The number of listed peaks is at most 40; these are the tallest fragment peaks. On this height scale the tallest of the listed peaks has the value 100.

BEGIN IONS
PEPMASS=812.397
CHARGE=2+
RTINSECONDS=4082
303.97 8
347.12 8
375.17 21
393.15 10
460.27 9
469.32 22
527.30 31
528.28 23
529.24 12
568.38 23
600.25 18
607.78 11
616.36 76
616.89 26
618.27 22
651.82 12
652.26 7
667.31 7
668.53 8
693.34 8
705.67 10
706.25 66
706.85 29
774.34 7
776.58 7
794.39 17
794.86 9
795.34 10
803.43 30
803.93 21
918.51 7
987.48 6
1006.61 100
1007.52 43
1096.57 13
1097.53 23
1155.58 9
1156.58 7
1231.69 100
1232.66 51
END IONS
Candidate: YGTAPQPQNVVMYR (probable, 90%)
Elemental formula: C72H110N20O21S; Explained intensity: 59%; Cleavages seen: 6 of 13; Taxon: Prymnesium parvum; Neutral mass: 1622.779 Da
Identified fragments: b4-H2O 375.17, b4 393.15, y3 469.32, y4 568.38, b6-H2O 600.25, y10++ 616.36, b6 618.27, y11++ 651.82, y5 667.31, p-H2O++ 803.43, y8 1006.61, y8 iso1 1007.52, b11 1155.58, b11 iso1 1156.58, y10 1231.69, y10 iso1 1232.66

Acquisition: This sample is of Prymnesium parvum origin. Conditions of this sample: strain: 12B1; material: lyophilized cell pellet; extract: tryptic peptides (urea/SDS lysate). Protease used: trypsin. Fragmentation was carried out by CID, with Orbitrap Fusion as the instrument. The fragment scans are low resolution (about ±0.5 m/z).